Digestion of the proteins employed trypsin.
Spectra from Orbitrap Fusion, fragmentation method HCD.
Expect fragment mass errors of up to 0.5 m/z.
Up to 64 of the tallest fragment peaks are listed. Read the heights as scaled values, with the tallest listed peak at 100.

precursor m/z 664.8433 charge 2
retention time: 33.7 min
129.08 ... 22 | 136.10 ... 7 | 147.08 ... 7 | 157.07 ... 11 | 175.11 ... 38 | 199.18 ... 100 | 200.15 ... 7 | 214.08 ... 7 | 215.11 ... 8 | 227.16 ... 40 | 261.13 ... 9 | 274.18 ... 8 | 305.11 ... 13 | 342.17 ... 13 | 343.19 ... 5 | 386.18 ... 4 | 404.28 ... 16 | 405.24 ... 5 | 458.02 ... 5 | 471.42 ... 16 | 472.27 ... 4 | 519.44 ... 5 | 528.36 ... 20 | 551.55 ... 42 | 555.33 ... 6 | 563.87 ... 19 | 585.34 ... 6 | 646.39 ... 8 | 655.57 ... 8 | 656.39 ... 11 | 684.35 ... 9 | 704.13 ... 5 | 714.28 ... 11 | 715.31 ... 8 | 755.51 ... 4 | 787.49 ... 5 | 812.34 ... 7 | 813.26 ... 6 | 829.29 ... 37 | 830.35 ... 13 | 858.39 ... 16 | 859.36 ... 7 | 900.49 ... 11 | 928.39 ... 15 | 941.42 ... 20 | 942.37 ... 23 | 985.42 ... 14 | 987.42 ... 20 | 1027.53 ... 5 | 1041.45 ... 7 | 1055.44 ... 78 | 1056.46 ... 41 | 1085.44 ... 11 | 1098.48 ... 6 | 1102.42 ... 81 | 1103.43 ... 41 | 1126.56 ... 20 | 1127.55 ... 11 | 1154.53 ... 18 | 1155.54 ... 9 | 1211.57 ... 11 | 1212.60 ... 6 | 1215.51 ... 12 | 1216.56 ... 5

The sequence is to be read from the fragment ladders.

Since the precursor at m/z 664.8433 has charge 2+, its neutral mass is 1327.672 Da.

y series, read from the C-terminus, beginning at water plus a proton (19.018):
y(n) 175.11: +156.09 = a mass that would fit R, or G + V
y(n) 274.18: +99.07 = V
y(n) 858.39: +584.21 = a stretch that the mass alone does not identify
y(n) 987.42: +129.03 = E
y(n) 1102.42: +115.00 = D
y(n) 1215.51: +113.09 = L/I
Step from the final y ion to the whole peptide (MH+): 113.17 = L/I

We read the b series from the N-terminus, starting from a proton (1.007):
b2 227.16: +226.15 = a mass that would fit E + P, or L/I + L/I
b3 342.17: +115.01 = D
b(n) 684.35: +342.18 = a mass that would fit R + W
b(n) 755.51: +71.16 = A
b(n) 812.34: +56.83 = G
b(n) 941.42: +129.08 = E
b(n) 1055.44: +114.02 = N
b(n) 1154.53: +99.09 = V
b(n) 1211.57: +57.04 = G
Last b ion to whole peptide (MH+, less water): 99.10 = V

Between the cleavages of b 684.35 and y 858.39, by the precursor mass: 213.05 = a mass that would fit G + R, or N + V

Together the steps give LLDE<gap 213.05>AGENVGV, with each open stretch written as its mass. Each L may be isoleucine.

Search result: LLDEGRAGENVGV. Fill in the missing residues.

The gap of 213.05 is GR, calculated 213.123.
Total: 1327.673 Da calculated, 1327.672 Da from the precursor.

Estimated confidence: very high
Identified fragments:
y2-H2O	157.07
y2	175.11
a2	199.18
b2	227.16
y3	274.18
b3	342.17
b5 or b10++	528.36
y11++	551.55
b6	684.35
b7	755.51
b8	812.34
y9	858.39
y9 13C	859.36
b9	941.42
y10	987.42
a10	1027.53
b10	1055.44
b10 13C	1056.46
y11-NH3	1085.44
y11	1102.42
y11 13C	1103.43
a11	1126.56
b11	1154.53
b11 13C	1155.54
b12	1211.57
b12 13C	1212.60
y12	1215.51
y12 13C	1216.56